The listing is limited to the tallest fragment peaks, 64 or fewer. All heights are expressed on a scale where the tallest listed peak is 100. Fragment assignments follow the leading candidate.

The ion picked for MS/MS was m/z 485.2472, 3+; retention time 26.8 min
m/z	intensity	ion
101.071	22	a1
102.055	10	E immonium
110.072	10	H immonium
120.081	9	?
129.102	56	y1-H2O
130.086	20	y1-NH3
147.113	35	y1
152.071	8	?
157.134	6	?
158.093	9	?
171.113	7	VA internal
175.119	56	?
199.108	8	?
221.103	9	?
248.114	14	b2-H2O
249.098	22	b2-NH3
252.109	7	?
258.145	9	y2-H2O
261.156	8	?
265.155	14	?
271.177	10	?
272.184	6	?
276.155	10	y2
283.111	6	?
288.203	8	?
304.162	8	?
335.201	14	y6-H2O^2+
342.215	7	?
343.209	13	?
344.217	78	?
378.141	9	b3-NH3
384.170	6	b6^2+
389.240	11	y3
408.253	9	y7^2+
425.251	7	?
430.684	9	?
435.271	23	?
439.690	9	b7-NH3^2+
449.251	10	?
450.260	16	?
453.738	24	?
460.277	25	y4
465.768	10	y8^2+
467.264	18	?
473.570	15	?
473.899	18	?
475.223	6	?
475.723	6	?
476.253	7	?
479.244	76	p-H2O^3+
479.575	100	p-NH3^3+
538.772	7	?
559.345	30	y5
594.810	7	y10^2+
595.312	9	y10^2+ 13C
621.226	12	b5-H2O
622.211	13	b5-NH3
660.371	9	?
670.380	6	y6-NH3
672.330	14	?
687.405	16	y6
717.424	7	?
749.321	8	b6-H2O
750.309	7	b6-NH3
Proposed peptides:
* QHEEDKQVALEK (confidence 99%)
PTMs: none | Elemental formula: C61H100N18O23 | Theoretical neutral mass: 1452.7209 Da | Error: -0.8 ppm | Matched intensity: 56% | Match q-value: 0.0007 | Neutral mass: 1452.720 Da | Order not fixed by the main ion series: Q1-H2

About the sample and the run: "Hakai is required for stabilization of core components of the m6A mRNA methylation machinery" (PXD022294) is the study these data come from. In terms of species, the sample is from Drosophila melanogaster. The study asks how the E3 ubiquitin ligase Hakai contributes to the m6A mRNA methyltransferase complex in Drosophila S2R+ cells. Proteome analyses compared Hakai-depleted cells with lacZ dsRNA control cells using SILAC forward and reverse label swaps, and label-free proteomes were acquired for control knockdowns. Sample conditions: strain: S2R+; material: cells; genotype: control knockdown (lacZ dsRNA). Proteolytic enzyme: trypsin. Run on Q Exactive Plus, fragmented with HCD.